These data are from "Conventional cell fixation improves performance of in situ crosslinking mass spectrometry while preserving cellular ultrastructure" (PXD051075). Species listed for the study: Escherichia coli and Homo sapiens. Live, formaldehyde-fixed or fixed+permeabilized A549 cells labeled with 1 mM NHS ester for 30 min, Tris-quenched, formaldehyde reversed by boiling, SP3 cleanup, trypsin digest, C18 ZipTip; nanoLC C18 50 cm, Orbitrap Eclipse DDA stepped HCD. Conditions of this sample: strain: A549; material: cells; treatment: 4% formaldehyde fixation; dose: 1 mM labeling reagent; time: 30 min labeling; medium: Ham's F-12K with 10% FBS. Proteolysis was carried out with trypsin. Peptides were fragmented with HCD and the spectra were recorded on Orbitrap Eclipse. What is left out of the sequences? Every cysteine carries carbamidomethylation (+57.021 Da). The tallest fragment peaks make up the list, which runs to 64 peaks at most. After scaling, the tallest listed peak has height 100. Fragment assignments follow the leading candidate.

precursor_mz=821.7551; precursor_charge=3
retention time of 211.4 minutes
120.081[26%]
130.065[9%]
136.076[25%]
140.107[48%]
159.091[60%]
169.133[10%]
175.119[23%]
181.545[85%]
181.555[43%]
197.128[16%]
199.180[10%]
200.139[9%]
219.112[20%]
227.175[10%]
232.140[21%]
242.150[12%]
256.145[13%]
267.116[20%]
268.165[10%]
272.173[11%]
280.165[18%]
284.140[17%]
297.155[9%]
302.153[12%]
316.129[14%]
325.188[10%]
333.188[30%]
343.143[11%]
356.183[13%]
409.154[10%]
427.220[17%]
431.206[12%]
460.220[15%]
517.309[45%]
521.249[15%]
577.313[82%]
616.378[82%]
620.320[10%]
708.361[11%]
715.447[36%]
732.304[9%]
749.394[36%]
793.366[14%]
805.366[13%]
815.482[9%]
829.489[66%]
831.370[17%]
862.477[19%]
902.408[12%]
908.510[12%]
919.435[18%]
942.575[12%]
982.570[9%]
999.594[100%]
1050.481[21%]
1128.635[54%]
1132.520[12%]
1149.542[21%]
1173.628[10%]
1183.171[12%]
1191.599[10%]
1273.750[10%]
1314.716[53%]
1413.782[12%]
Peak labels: 175.12 [y1 +R]; 232.14 [y2 +G]; 333.19 [y3 +T]; 517.31 [y4 +K[Propionyl]]; 616.38 [y5 +V]; 715.45 [y6 +V]; 829.49 [y7 +N]; 942.58 [y8 +L]; 999.59 [y9 +G]; 1128.64 [y10 +E]; 1314.72 [y11 +W]; 1413.78 [y12 +V]; 409.15 [b3 +YMN]; 919.44 [b9]; 1050.48 [b10 +M]; 1149.54 [b11 +V]; 982.57 [y9-NH3]; 732.30 [b7-NH3]; 831.37 [b8-NH3]; 902.41 [b9-NH3]; 1132.52 [b11-NH3]; 267.12 [a2]; 169.13 [internal-PV-CO]; 197.13 [internal-PV]; 302.15 [internal-VAM]; 316.13 [internal-WE]; 136.08 [immonium Y]; 159.09 [immonium W]
Sequence: YMNSGPVVAMVWEGLNVVK[Propionyl]TGR
Conf.: 90%
Formula: C110H175N29O31S2 | Theoretical neutral mass: 2462.2450 Da | Error: -0.6 ppm | Intensity explained: 54% | Backbone bonds with an ion: 14 of 21 | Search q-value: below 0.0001